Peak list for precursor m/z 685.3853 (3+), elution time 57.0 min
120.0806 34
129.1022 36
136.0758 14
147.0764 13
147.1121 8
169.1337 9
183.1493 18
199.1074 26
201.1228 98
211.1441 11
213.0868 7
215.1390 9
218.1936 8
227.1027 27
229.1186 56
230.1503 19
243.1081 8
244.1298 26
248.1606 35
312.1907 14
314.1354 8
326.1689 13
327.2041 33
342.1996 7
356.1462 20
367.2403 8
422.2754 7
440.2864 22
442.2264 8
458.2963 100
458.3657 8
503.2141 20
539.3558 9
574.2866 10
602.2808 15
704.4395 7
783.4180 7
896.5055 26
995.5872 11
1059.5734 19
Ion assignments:
147.1121 → y(1)
248.1606 → y(2)
458.2963 → y(4)
704.4395 → y(6)
1059.5734 → y(9)
229.1186 → b(2)
342.1996 → b(3)
783.4180 → b(7)
896.5055 → b(8)
995.5872 → b(9)
129.1022 → y(1)-H2O
230.1503 → y(2)-H2O
440.2864 → y(4)-H2O
539.3558 → y(5)-H2O
201.1228 → a(2)
183.1493 → internal PI-CO
199.1074 → internal PT
211.1441 → internal PI
213.0868 → internal DP
215.1390 → internal IT
227.1027 → internal PE
312.1907 → internal PIT
314.1354 → internal DPT
326.1689 → internal LDP
327.2041 → internal PTK
356.1462 → internal PEE
442.2264 → internal DPTK
503.2141 → internal PEEF
602.2808 → internal PEEFV
120.0806 → F immonium
Candidates:
#1 DLLDPTKIVPEEFVPITK, 99%
Mods: none
Chemical formula: C96H156N20O29
Precursor error: -0.3 ppm
Bond coverage: 9 of 17
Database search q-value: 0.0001
Observed mass: 2053.134 Da
Specificity: one end was not made by the enzyme
Order taken from the database: D1-L2, D4-K7, P10-E12, F13-V14, P15-I16

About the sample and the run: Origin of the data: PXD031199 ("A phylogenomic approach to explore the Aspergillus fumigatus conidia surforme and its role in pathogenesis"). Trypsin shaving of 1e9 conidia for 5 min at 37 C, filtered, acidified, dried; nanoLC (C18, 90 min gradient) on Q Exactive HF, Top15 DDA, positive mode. Experimental condition: material: conidial surface peptides (trypsin shaving); medium: potato dextrose agar. Proteins were digested with trypsin. Source instrument: Q Exactive HF.